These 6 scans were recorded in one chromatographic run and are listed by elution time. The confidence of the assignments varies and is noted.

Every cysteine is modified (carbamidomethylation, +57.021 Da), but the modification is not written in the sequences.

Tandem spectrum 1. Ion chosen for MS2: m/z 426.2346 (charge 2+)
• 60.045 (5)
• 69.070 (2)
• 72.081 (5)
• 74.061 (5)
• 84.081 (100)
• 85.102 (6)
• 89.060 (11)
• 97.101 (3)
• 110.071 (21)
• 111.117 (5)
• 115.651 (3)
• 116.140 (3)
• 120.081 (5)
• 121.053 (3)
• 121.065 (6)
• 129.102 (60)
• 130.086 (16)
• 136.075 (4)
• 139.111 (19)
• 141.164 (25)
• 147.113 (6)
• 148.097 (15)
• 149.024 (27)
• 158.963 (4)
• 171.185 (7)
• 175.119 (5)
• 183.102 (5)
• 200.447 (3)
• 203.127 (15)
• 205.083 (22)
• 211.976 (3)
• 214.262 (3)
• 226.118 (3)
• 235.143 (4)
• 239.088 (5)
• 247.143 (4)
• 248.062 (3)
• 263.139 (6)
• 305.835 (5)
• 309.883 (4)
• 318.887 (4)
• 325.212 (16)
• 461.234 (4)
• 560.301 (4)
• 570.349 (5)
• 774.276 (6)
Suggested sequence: KYVAENK
ID confidence: medium
Also possible: n/a
Observed mass: 850.455 Da
Explained peaks: 72.081 V immonium | 84.081 K-NH3 immonium | 129.102 y1-H2O+ | 130.086 y1-NH3+ | 136.075 Y immonium | 147.113 y1+ | 461.234 y4+ | 560.301 y5+

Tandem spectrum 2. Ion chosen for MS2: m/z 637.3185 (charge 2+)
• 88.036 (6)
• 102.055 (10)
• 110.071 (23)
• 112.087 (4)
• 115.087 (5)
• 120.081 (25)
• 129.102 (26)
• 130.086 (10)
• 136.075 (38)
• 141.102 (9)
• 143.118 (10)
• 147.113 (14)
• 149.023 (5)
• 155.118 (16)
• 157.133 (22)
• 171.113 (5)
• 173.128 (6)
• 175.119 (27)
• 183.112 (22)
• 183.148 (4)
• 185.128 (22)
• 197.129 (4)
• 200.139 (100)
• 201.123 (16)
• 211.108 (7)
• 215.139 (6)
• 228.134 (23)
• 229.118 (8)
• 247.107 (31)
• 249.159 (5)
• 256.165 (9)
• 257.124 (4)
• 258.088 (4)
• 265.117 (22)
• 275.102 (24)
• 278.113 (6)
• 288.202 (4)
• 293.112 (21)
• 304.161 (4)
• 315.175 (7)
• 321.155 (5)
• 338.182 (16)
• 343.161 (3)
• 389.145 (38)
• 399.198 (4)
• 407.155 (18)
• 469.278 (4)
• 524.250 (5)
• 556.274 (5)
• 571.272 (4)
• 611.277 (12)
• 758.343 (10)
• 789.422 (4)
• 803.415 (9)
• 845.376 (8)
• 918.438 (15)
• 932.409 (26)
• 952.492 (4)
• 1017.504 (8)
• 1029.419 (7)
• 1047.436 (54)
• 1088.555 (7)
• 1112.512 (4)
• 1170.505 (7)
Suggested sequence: not identified
Observed mass: 1272.622 Da
A peptide near this m/z would explain some peaks: NIDSSFSGEYR (2+), giving 175.119 y1+ | 228.134 b2+ | 338.182 y2+ | 343.161 b3+ | 524.250 y4+ | 611.277 y5+ | 758.343 y6+ | 845.376 y7+ | 932.409 y8+ | 1047.436 y9+

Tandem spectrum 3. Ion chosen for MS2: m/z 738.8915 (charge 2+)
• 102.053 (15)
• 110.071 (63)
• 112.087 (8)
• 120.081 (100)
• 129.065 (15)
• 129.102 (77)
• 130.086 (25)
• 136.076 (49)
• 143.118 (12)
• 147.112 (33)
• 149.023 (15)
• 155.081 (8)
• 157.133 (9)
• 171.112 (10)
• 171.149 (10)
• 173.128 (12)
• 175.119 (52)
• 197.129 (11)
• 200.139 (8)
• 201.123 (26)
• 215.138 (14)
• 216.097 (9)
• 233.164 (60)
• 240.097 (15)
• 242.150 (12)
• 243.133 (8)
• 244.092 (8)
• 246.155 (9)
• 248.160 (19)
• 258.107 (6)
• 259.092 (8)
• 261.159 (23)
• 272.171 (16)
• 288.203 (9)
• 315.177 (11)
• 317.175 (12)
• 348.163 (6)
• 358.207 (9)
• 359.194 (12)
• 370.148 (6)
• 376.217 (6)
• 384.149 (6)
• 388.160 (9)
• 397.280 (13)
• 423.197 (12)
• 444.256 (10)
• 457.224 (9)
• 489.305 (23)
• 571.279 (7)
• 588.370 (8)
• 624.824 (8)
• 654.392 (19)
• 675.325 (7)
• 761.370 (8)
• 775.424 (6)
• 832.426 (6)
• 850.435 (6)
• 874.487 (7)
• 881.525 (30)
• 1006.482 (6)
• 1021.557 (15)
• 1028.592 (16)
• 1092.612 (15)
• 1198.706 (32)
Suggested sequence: FLEQQNQVLQTK with an M+1 precursor
ID confidence: medium
Also possible: n/a
Observed mass: 1475.768 Da (M+1 peak)
Explained peaks: 102.053 E immonium | 120.081 F immonium | 129.102 y1-H2O+ | 130.086 y1-NH3+ | 147.112 y1+ | 233.164 a2+ | 248.160 y2+ | 261.159 b2+ | 358.207 y3-H2O+ | 359.194 y3-NH3+ | 376.217 y3+ | 489.305 y4+ | 588.370 y5+

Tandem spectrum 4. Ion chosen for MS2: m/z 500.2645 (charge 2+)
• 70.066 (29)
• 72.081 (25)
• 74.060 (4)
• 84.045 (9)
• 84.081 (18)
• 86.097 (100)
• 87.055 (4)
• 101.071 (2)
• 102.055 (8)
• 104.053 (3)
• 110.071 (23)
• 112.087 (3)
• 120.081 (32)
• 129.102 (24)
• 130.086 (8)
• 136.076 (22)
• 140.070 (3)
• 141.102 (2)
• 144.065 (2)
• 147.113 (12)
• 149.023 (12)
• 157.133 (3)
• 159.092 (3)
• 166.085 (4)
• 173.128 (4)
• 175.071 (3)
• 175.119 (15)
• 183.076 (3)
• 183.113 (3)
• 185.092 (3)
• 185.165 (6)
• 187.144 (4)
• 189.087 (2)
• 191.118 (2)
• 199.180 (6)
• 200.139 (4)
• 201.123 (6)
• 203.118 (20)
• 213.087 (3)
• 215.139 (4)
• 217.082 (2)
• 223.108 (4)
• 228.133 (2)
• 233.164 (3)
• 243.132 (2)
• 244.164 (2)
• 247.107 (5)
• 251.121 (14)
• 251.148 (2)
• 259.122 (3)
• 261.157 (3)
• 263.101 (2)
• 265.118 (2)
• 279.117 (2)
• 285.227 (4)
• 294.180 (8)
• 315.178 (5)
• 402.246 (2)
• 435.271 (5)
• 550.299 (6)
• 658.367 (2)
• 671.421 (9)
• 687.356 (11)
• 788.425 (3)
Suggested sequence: unknown
Observed mass: 998.514 Da

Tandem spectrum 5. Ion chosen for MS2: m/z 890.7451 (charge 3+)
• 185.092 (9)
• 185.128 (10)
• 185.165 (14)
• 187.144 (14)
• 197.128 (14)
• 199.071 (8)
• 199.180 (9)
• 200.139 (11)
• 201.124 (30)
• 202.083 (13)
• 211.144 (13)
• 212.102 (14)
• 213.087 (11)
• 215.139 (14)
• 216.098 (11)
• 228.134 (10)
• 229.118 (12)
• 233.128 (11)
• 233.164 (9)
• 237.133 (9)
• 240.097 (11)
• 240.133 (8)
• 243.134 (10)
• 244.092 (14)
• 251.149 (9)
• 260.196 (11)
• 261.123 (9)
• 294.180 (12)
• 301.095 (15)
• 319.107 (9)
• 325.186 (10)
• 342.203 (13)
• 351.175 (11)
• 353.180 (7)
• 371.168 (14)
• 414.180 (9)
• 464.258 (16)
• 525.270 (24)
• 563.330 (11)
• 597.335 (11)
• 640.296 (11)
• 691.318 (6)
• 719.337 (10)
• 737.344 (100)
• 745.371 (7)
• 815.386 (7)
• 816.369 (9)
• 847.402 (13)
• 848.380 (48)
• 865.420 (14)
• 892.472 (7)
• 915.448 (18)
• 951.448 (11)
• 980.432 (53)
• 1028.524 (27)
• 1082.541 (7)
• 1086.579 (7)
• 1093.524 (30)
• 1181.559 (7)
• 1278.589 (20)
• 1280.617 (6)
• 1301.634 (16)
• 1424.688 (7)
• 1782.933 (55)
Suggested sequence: no peptide assigned
Observed mass: 2669.213 Da
A peptide near this m/z would explain some peaks: ACSIAQTAFNESIGQLDQPDSGSFK (3+), giving 294.180 y2+ | 319.107 b3+ | 525.270 y5+ | 640.296 y6+ | 737.344 y7+ | 980.432 y9+ | 1278.589 y12+

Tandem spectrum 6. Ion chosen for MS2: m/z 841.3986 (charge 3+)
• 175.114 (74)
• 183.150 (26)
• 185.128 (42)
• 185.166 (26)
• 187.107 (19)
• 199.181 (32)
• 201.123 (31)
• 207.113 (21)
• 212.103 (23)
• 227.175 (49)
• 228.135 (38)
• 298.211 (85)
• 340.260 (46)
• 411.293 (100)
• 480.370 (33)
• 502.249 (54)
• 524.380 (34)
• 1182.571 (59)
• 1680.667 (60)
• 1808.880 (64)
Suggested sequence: no confident match
Observed mass: 2521.174 Da

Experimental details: In terms of species, the sample is from Schistosoma mansoni. Sample details: material: male posterior third (back end); time: adult, 45 days after mouse infection; sex: male. Digestion of the proteins employed trypsin.